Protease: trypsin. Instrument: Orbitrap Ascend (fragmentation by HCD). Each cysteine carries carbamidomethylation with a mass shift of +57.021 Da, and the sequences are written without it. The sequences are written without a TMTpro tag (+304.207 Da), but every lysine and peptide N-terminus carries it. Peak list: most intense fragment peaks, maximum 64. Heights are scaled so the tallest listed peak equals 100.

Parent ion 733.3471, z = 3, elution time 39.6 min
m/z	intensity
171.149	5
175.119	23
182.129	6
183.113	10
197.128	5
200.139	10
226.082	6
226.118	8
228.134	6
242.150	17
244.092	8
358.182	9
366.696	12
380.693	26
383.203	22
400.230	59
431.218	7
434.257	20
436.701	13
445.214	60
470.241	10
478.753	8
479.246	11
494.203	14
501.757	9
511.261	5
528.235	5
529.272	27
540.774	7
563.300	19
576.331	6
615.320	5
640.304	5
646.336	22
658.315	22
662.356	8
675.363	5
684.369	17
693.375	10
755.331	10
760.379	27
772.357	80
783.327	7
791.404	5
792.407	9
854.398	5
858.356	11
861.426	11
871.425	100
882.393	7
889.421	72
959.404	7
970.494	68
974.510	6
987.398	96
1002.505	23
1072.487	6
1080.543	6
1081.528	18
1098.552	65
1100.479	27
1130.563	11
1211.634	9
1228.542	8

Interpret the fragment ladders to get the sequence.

Precursor m/z = 733.3471, charge = 3+, neutral mass = 2197.019 Da.

y series (read from the C-terminus; start 19.018, water plus a proton):
y1 175.119: +156.101 = R
y3 400.230: +225.111 = a gap (could be P + Q, in either order)
y4 529.272: +129.042 = E
y5 658.315: +129.043 = E
y6 772.357: +114.042 = N
y7 871.425: +99.068 = V
y8 970.494: +99.069 = V
y9 1098.552: +128.058 = Q
y10 1211.634: +113.082 = L/I
Gap from the last y ion to MH+: 986.39 = an unread stretch

Starting from a proton (1.007), the b series reads from the N-terminus:
b1 434.257: +433.250 = E with the terminal +304.21
b2 563.300: +129.043 = E
b ion 858.356: +295.056 = an unread stretch
b ion 987.398: +129.042 = E
b ion 1100.479: +113.081 = L/I
b ion 1228.542: +128.063 = Q

What the steps support is EE[gap 295.056]ELQVVNEE[gap 225.111]R; they leave the rest open. Read L as L or I.

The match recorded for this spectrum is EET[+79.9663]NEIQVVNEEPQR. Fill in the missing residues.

The gap of 295.056 is T[+79.9663]N, calculated 295.057.
The gap of 225.111 is PQ, calculated 225.111.
Calculated mass 2197.022 Da; observed 2197.019 Da.

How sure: almost certain, 99%
Fragment annotation: 175.119 -> y(1); 400.230 -> y(3); 529.272 -> y(4); 658.315 -> y(5); 772.357 -> y(6); 871.425 -> y(7); 970.494 -> y(8); 1098.552 -> y(9); 1211.634 -> y(10); 434.257 -> b(1); 563.300 -> b(2); 858.356 -> b(4); 987.398 -> b(5); 1100.479 -> b(6); 1228.542 -> b(7); 383.203 -> y(3)-17; 511.261 -> y(4)-18; 640.304 -> y(5)-18; 755.331 -> y(6)-17; 854.398 -> y(7)-17; 1080.543 -> y(9)-18; 1081.528 -> y(9)-17; 540.774 -> y(9)-18(2+); 646.336 -> b(3)-98; 760.379 -> b(4)-98; 889.421 -> b(5)-98; 1002.505 -> b(6)-98; 1130.563 -> b(7)-98; 959.404 -> a(5); 1072.487 -> a(6); 200.139 -> int. QV-28; 226.082 -> int. NE-18; 226.118 -> int. PQ; 228.134 -> int. QV; 242.150 -> int. IQ; 244.092 -> int. NE